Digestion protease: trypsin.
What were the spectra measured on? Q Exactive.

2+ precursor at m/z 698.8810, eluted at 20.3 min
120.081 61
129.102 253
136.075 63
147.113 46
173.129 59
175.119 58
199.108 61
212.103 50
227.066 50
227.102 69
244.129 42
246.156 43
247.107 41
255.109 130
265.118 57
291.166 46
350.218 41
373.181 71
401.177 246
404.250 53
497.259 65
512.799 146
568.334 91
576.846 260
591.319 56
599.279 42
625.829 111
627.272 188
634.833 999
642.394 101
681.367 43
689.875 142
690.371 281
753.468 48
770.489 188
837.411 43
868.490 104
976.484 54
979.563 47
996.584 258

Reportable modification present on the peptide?
Yes, modified as follows: acetylation on the N-terminus.

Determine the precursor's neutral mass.
Take the m/z, subtract 1.00728, multiply what remains by 2, and you get 1395.747 Da.

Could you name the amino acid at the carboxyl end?
The residue is lysine (K).

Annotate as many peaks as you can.
- p-NH3^2, 690.371
- y10^2, 576.846
- y9, 996.584
- y1-H2O, 129.102
- b3, 401.177
- y7, 770.489
- b5, 627.272
- p-H2O^2, 689.875
- b11^2, 625.829
- y10-NH3^2, 568.334
- a3, 373.181
- internal PE, 227.102
- b8^2, 497.259
- internal PE-CO, 199.108
- b8-NH3, 976.484
- y4, 404.250
- b2-H2O, 227.066
- y7-NH3, 753.468
- y9-NH3, 979.563
- y1, 147.113
- y3, 291.166
- b7, 837.411
- a5, 599.279

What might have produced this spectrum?
(ac)-SDRPEPLRLGSK
Probability correct: 99%

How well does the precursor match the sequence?
The theoretical value, m/z 698.8808, yields a relative error of +0.3 ppm.

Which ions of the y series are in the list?
y1, y3, y4, y7, y9 and y10.

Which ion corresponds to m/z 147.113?
What appears at m/z 147.113 is y1, namely the last residue (K), charge 1+.

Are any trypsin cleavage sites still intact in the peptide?
1: after R8.